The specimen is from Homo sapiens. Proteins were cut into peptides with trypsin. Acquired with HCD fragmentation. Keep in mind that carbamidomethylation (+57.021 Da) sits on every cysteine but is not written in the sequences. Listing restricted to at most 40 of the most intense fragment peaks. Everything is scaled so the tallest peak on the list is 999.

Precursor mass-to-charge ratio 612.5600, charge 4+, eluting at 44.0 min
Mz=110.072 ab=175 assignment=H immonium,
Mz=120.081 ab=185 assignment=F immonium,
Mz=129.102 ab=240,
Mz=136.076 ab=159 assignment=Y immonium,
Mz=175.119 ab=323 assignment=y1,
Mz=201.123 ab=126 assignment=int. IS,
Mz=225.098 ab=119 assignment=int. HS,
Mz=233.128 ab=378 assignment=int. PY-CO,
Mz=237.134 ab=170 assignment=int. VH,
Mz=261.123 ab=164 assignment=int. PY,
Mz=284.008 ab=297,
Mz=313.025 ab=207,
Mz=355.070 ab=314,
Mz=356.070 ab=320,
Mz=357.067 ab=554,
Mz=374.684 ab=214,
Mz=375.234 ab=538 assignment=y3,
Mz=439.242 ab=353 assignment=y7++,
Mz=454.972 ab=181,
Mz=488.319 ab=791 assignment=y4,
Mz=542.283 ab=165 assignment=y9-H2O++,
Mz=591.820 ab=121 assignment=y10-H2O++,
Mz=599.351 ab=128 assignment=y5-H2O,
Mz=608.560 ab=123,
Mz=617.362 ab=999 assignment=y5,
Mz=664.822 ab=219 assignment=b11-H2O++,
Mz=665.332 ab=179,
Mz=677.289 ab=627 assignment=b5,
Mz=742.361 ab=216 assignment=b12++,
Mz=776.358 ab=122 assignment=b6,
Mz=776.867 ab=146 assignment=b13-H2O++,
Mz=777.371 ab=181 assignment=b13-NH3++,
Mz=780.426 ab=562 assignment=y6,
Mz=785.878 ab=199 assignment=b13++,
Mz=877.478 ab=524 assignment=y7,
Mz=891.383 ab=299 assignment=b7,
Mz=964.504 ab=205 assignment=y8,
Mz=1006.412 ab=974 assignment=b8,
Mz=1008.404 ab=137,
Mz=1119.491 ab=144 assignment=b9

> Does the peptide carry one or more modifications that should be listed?
No, none.

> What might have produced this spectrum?
FEREDVDDIKVHSPYEISIR
Conf.: firm, 99%

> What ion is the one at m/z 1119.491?
m/z 1119.491 is b9: the first 9 residues (FEREDVDDI), charge 1+.

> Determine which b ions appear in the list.
b5, b6, b7, b8, b9, b12 and b13.

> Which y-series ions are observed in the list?
y1, y3, y4, y5, y6, y7 and y8.